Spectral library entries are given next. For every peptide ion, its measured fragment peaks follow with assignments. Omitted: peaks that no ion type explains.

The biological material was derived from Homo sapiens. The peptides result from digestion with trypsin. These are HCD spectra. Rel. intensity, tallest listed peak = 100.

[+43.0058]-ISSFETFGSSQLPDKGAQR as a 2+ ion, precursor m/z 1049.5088
120.081 (rel. 14)[imm. F]  129.102 (rel. 13)[a1]  157.097 (rel. 13)[b1]  175.119 (rel. 9)[y1]  226.119 (rel. 11)[b2-H2O]  244.129 (rel. 11)[b2]
277.118 (rel. 14)[FE internal]  313.151 (rel. 45)[b3-H2O]  331.161 (rel. 12)[b3]  360.155 (rel. 7)[FET-H2O internal]  364.151 (rel. 8)[SFE internal]  378.165 (rel. 8)[FET internal]
431.236 (rel. 26)[y4]  451.182 (rel. 12)[SSFE internal]  460.219 (rel. 30)[b4-H2O]  478.229 (rel. 12)[b4]  559.331 (rel. 54)[y5]  607.272 (rel. 8)[b5]
622.324 (rel. 7)[y12++]  690.309 (rel. 11)[b6-H2O]  695.857 (rel. 10)[y13++]  746.380 (rel. 10)[y14++]  754.385 (rel. 8)[y7-NH3]  771.410 (rel. 100)[y7]
884.498 (rel. 24)[y8]  971.469 (rel. 14)[y18++]  1012.553 (rel. 13)[y9]  1099.585 (rel. 25)[y10]  1186.617 (rel. 25)[y11]  1243.638 (rel. 81)[y12]
1390.707 (rel. 52)[y13]  1491.754 (rel. 42)[y14]  1620.795 (rel. 28)[y15]  1767.860 (rel. 8)[y16]
Posterior probability: 0.99